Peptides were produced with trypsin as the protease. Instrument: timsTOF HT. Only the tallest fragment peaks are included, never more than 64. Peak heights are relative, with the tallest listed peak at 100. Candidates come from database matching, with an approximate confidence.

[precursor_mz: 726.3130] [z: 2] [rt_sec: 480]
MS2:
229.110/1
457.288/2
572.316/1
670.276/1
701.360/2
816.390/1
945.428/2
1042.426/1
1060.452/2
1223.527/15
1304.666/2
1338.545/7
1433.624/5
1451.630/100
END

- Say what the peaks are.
  457.288 [y4], 572.316 [y5 +D], 701.360 [y6 +E], 816.390 [y7 +D], 945.428 [y8 +E], 1060.452 [y9 +D], 1223.527 [y10 +Y], 1338.545 [y11 +D], 1451.630 [parent]

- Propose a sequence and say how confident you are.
  IDYDEDEDGRPK (99%)

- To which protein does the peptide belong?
  Fibrinogen beta chain (FGB, P14477), residues 2 to 13; number of other genes with the same peptide: 7.